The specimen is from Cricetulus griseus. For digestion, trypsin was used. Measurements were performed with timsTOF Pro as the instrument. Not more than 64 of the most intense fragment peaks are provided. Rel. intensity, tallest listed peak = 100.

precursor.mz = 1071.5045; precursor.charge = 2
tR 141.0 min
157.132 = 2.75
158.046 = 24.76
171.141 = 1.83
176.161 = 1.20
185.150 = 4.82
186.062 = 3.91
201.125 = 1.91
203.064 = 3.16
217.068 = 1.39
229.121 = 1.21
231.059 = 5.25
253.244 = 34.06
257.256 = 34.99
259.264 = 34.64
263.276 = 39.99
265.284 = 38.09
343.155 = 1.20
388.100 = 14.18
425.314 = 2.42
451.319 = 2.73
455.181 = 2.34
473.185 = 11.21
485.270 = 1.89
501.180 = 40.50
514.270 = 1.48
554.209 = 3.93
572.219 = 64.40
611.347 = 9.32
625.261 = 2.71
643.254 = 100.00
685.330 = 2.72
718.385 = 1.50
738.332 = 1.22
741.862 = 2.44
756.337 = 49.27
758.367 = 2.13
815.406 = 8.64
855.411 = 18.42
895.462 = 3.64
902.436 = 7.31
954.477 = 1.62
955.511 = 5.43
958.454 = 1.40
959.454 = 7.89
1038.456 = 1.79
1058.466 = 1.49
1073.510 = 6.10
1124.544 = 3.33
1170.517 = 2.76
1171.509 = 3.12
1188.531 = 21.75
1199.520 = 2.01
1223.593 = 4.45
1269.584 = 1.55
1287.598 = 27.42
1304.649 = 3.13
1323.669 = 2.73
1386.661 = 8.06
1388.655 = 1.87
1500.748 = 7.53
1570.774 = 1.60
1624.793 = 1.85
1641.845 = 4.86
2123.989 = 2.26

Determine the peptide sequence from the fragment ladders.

The precursor sits at m/z 1071.5045 with charge 2+, so the neutral mass is 2140.994 Da.

y ladder, read from the C-terminal end, beginning with water plus a proton (19.018):
y1 451.319: +432.301 = K(+304.21)
y2 611.347: +160.028 = C(+57.02)
y4 815.406: +204.059 = a gap that may be G + M(+15.99) (this step gives no order)
y5 902.436: +87.030 = S
y6 959.454: +57.018 = G
y7 1073.510: +114.056 = N
y8 1188.531: +115.021 = D
y9 1287.598: +99.067 = V
y10 1386.661: +99.063 = V
y12 1570.774: +184.113 = a gap that may be A + L/I (this step gives no order)
From the last y ion up to MH+: 571.23 = a stretch that the mass alone does not identify

b series from the N-terminal end, starting value H+ (1.007):
b1 158.046: +157.039 = D with the terminal +42.01
b3 388.100: +230.054 = tentatively D + D
b4 501.180: +113.080 = L/I
b5 572.219: +71.039 = A
b6 643.254: +71.035 = A
b7 756.337: +113.083 = L/I
b8 855.411: +99.074 = V
b9 954.477: +99.066 = V

What the steps support is [+42.0106]-D[230.054]LAALVVDNGS[204.059]C[+57.0215]K[+304.2071]; they leave the rest open. Any L could be I.

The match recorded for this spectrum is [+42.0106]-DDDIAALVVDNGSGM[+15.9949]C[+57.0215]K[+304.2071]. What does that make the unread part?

230.054: DD, 230.054 by calculation
204.059: GM[+15.9949], 204.057 by calculation
Total: 2140.994 Da calculated, 2140.994 Da from the precursor.

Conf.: secure
Peak identities:
451.319  y(1)
611.347  y(2)
815.406  y(4)
902.436  y(5)
959.454  y(6)
1073.510  y(7)
1188.531  y(8)
1287.598  y(9)
1386.661  y(10)
1570.774  y(12)
1641.845  y(13)
158.046  b(1)
388.100  b(3)
501.180  b(4)
572.219  b(5)
643.254  b(6)
756.337  b(7)
855.411  b(8)
954.477  b(9)
895.462  y(6)-CH4SO
1170.517  y(8)-H2O
1171.509  y(8)-NH3
1223.593  y(9)-CH4SO
1269.584  y(9)-H2O
685.330  y(10)-NH3++
741.862  y(11)-NH3++
1624.793  y(13)-NH3
554.209  b(5)-H2O
738.332  b(7)-H2O
473.185  a(4)
203.064  int(DD-CO)
231.059  int(DD)